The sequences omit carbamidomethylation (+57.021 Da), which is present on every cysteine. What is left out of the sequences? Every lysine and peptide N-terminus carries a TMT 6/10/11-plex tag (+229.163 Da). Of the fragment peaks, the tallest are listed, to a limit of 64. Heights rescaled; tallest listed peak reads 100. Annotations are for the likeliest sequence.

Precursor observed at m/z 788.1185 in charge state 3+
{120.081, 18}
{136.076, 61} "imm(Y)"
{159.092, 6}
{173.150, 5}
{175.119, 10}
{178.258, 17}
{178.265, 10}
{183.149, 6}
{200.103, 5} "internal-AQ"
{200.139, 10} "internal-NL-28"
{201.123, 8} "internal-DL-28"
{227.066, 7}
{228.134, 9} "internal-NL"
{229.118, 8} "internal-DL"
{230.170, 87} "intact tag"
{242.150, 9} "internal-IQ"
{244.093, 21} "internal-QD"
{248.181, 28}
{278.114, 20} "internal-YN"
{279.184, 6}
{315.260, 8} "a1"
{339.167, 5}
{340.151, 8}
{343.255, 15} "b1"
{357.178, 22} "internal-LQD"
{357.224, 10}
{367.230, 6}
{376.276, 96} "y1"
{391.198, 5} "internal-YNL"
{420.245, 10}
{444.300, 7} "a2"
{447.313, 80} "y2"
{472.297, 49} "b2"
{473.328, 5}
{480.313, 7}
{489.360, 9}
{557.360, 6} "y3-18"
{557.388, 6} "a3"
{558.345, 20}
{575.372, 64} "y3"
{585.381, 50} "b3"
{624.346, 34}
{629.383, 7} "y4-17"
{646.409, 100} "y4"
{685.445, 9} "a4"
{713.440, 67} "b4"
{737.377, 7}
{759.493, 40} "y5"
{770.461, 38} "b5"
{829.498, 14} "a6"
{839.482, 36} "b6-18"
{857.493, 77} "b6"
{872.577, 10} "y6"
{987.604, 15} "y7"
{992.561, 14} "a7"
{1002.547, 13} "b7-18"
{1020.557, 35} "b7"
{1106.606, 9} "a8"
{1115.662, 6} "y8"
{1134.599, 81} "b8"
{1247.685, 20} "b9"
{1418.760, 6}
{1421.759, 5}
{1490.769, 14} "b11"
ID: LEIQGSYNLQDLLAQAK, high
Modified residues: only the fixed ones
Calculated monoisotopic mass: 2361.3310 Da
Precursor mass error: +1.1 ppm
Backbone bonds with an ion: 16 of 16
Neutral mass: 2361.334 Da
Order not fixed by the main ion series: none

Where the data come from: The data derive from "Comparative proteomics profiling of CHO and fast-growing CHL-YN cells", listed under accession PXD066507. organism=Cricetulus griseus. The study compares the proteomes of antibody-producing Chinese hamster lung (CHL-YN) cells, antibody-producing CHO-K1 cells and Chinese hamster lung tissue. The aim is to find which features of the fast-growing CHL-YN host come from the tissue and which are unique to the cell line. Biological triplicates of each group were TMT10plex-labelled, pooled and fractionated into 24 fractions, so each run holds all groups. The protein sample was treated with trypsin for digestion. Measured on Orbitrap Fusion Lumos (HCD).